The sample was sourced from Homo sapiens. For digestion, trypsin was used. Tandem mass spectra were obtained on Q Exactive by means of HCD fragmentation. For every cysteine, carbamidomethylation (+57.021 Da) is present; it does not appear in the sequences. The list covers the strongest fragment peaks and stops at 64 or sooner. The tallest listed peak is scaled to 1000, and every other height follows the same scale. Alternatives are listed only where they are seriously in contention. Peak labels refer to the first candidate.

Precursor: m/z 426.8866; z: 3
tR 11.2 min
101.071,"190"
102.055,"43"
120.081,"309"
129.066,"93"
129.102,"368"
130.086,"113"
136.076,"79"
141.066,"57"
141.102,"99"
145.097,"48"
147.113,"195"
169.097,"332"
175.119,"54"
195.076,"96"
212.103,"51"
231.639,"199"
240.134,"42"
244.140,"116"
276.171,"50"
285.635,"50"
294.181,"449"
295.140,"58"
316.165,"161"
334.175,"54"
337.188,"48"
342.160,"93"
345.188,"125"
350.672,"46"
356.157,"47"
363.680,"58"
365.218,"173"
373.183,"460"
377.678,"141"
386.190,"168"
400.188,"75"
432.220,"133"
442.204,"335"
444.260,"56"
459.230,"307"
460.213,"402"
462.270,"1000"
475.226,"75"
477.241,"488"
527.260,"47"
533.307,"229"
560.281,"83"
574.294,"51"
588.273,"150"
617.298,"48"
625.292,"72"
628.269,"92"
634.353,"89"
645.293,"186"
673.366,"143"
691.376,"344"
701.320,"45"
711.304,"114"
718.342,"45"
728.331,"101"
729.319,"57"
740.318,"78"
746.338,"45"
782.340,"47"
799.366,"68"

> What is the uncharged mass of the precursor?
That works out to 1277.638 Da: (m/z − 1.00728) × 3.

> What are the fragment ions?
147.11 [y1]; 294.18 [y2]; 365.22 [y3]; 462.27 [y4]; 231.64 [y4^2+]; 533.31 [y5]; 634.35 [y6]; 691.38 [y7]; 244.14 [b2]; 373.18 [b3]; 460.21 [b4]; 588.27 [b5]; 645.29 [b6]; 746.34 [b7]; 129.10 [y1-18]; 130.09 [y1-17]; 276.17 [y2-18]; 444.26 [y4-18]; 673.37 [y7-18]; 337.19 [y7-18^2+]; 356.16 [b3-17]; 442.20 [b4-18]; 285.64 [b5-18^2+]; 628.27 [b6-17]; 728.33 [b7-18]; 729.32 [b7-17]; 799.37 [b8-18]; 400.19 [b8-18^2+]; 345.19 [a3]; 432.22 [a4]; 560.28 [a5]; 617.30 [a6]; 718.34 [a7]; 141.10 [internal AP-28]; 169.10 [internal AP]; 240.13 [internal APA]; 316.17 [internal PAF]; 101.07 [immonium Q]; 102.06 [immonium E]; 120.08 [immonium F]

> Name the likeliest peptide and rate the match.
RSESQGTAPAFK
Conf.: firm

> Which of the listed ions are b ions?
b2, b3, b4, b5, b6 and b7.

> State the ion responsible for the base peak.
Ion: y4. m/z: 462.270. Corresponds to the last 4 residues (PAFK), charge 1+.